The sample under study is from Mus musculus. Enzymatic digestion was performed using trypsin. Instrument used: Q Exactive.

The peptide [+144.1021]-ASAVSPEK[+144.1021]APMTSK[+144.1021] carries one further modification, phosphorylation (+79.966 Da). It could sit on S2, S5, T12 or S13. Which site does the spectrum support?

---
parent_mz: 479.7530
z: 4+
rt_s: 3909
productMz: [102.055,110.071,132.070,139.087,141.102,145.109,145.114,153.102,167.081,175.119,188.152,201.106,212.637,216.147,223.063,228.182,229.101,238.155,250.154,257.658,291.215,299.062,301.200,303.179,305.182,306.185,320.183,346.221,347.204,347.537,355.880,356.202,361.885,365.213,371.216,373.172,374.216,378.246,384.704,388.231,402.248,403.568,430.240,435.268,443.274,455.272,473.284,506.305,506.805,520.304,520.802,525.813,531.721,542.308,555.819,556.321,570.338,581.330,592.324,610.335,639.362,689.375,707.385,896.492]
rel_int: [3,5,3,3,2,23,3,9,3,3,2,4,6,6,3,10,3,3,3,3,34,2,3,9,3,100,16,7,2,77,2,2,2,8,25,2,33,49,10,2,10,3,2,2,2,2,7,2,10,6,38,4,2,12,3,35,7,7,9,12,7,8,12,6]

The modification lies on S5, hence [+144.1021]-ASAVS[+79.9663]PEK[+144.1021]APMTSK[+144.1021]. Modification at S5 explains b2 at 303.179, b3 at 374.216 and b4 at 473.284; modification at S2 does not. Agreement with y7++ at 525.813, y4 at 610.335 and y5 at 707.385 is found for S5 but not for T12. What is seen for y2 at 378.246, y4 at 610.335 and y5 at 707.385 fits S5 and does not fit S13.

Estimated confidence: confident, 99%
Matched peaks:
102.055,imm. E
145.109,cleaved tag
188.152,a1
201.106,internal PM-CO
216.147,b1
229.101,internal PM
291.215,y1
303.179,b2
346.221,a3
356.202,b3-H2O
374.216,b3
378.246,y2
402.248,internal EK[+144.1021]
455.272,b4-H2O
473.284,b4
520.802,b8-H3PO4++
525.813,y7++
542.308,b5-H3PO4
556.321,b9-H3PO4++
570.338,internal PEK[+144.1021]A
581.330,y8-H2O++
592.324,y4-H2O
610.335,y4
639.362,b6-H3PO4
689.375,y5-H2O
707.385,y5